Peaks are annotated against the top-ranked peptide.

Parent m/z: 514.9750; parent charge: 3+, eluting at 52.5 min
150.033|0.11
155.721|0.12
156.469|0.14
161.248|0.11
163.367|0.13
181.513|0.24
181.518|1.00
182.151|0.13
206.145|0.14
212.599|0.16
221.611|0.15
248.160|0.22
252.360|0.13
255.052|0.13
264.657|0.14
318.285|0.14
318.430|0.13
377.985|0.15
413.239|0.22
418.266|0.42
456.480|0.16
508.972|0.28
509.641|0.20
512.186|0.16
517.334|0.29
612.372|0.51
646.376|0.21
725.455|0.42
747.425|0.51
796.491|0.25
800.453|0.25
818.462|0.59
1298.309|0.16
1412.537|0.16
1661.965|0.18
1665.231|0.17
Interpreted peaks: y8 at 818.462; b6 at 612.372; y7 at 747.425; y4 at 418.266; b7 at 725.455; y5 at 517.334; precursor-H2O+++ at 508.972; b8 at 796.491; y8-H2O at 800.453; y2 at 248.160; int. LVEA at 413.239; y6 at 646.376
First choice: AKLVEAIATEVGLTK (very strong, 99%)
PTMs: none
Chemical formula: C69H123N17O22
Theoretical neutral mass: 1541.9029 Da
Explained intensity: 48%
Backbone bonds with an ion: 7 of 14
Protein match: Uncharacterized protein (CHLRE_06g285401v5, A0A2K3DPX1)
Residues: 42-56
Species: Chlamydomonas reinhardtii
Observed mass: 1541.903 Da

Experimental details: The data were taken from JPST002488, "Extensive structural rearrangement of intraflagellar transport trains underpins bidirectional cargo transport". The origin of the sample is Chlamydomonas reinhardtii. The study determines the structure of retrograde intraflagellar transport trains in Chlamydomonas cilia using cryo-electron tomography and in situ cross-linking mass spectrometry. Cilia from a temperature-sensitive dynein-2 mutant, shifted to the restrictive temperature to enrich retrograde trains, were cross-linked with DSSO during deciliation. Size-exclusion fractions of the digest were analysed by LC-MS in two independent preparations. The sample: strain: CC-4422 (dhc1b-3, mt+); genotype: dhc1b-3 temperature-sensitive dynein-2 heavy chain mutant; material: cilia; treatment: 34 °C for 10 hours, in situ DSSO cross-linking; medium: Tris-acetate-phosphate (TAP); extract: DSSO cross-linked peptides, size exclusion chromatography fraction; fraction: SEC C4. Proteolysis: trypsin. These spectra were measured on Orbitrap Eclipse.